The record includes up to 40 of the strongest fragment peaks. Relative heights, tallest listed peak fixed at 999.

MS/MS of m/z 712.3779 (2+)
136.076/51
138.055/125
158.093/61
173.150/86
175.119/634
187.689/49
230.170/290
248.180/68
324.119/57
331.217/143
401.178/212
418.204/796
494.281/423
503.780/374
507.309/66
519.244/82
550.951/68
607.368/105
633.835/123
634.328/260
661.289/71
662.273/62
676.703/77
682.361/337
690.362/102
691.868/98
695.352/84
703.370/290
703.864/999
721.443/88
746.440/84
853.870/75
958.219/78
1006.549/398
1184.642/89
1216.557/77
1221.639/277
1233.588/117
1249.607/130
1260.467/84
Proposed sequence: (+229.16)-TYIRQDNER
Confidence in the match: good, 95%
Other possibilities: none
Modified residues: a TMT 6/10/11-plex tag on the N-terminus
Monoisotopic mass: 1422.7418 Da
Mass error: -0.4 ppm
Intensity explained: 64%
Backbone bonds with an ion: 6 of 8
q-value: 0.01
Source protein: Major vault protein (MVP, Q14764)
Location: 34-42
Species: Homo sapiens
Ion assignments: Y immonium = 136.076 | y(1)-NH3 = 158.093 | y(1) = 175.119 | cleaved tag = 230.170 | b(1) = 331.217 | y(3)-NH3 = 401.178 | y(3) = 418.204 | b(2) = 494.281 | b(6) 2+ = 503.780 | b(3) = 607.368 | y(5) = 661.289 | prec-H2O 2+ = 703.370 | prec-NH3 2+ = 703.864 | b(4)-NH3 = 746.440 | b(6) = 1006.549

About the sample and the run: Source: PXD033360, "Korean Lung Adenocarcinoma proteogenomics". Species of origin: Homo sapiens. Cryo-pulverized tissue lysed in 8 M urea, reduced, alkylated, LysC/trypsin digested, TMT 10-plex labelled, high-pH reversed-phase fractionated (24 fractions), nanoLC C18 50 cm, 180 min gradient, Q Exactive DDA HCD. The sample: material: lung tissue; clinical group: never-smoker lung adenocarcinoma without EGFR or ALK alteration; extract: tryptic peptides, high-pH reversed-phase fraction, global proteome; fraction: 7. Digestion was done with trypsin. Instrument used: Q Exactive. Fragmentation used: HCD.